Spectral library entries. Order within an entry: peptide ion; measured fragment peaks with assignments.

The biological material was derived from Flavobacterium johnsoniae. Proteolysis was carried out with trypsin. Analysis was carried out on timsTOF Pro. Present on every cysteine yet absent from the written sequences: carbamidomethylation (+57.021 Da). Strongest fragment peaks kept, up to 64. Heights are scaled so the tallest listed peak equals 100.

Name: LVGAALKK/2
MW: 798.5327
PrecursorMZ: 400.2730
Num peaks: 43
201.909 1
213.157 2 b2
228.133 2 int(VGA)
242.186 3 a3
248.062 2
258.179 4 y2-NH3
268.164 1
272.177 2
275.203 4 y2
276.215 1
277.208 2
285.190 13
296.197 3
299.175 3
313.188 12 int(GAAL)
313.222 2 int(ALK)
330.246 2
367.238 2
384.261 2 a5
387.620 1
388.294 3 y3
388.332 2
412.258 3 b5
413.255 2
423.275 2
423.425 1
429.274 2
441.280 2
442.511 1
459.330 6 y4
459.439 1
460.304 5
460.324 4
461.029 1
540.349 2
552.346 5
569.384 7
587.388 100 y6
589.926 1
590.326 1
658.376 2
669.457 2
686.455 29 y7
Match confidence: 98%

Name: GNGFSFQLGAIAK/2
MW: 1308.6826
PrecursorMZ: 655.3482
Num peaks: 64
212.071 4
218.147 5 y2
256.099 5
274.116 5
276.134 9 int(FQ)
330.155 32
331.138 19
331.236 8 y3
332.146 9
348.166 10 a4
353.123 4
358.152 8 b4-H2O
371.221 4
376.161 9 b4
383.135 5
400.167 10
402.272 10 y4
406.169 5
410.139 4
412.129 6
421.180 8
428.158 7
429.143 4
435.200 5
459.292 29 y5
488.245 4
507.244 4
511.242 5
517.264 5
523.771 6
530.202 7
541.808 9
558.192 5
560.818 6 y11-H2O++
561.305 11 y11-NH3++
561.816 6
572.377 25 y6
574.382 10
575.223 5
575.815 5
592.309 6
593.240 9 b6-NH3
604.301 9
605.315 6
609.825 7
637.341 4
637.830 13
638.332 37
647.266 6
683.404 6 y7-NH3
683.435 4
700.432 58 y7
717.234 4
717.384 11
720.320 5 b7-H2O
727.298 4
847.504 45 y8
903.424 5
934.539 100 y9
1021.476 4
1081.619 6 y10
1084.625 5
1138.630 11 y11
1164.577 4
Match confidence: 99%